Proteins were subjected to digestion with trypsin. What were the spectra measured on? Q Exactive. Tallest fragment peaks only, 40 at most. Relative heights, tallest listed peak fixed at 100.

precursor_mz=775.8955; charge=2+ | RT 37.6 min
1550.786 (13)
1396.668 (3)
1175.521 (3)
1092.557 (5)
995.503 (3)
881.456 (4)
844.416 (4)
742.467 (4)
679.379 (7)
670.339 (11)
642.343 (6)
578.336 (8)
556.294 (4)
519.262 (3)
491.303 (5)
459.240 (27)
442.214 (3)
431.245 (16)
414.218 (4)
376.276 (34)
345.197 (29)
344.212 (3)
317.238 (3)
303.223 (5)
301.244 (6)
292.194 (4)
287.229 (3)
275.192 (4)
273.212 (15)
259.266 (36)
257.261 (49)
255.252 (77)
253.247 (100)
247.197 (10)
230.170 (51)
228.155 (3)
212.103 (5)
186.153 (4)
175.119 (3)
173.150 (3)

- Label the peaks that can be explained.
  whole tag = 230.170, b1 = 345.197, y1 = 376.276, a2 = 431.245, b2-NH3 = 442.214, b2 = 459.240, y2 = 491.303, b3 = 556.294, y3 = 578.336, a4 = 642.343, b4 = 670.339, y4 = 679.379, y5 = 881.456, y6 = 995.503, y7 = 1092.557, b8 = 1175.521, p = 1550.786

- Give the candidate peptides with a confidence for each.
  [TMT6plex]-DNPNW[Oxidation]TSDK[TMT6plex] 0.90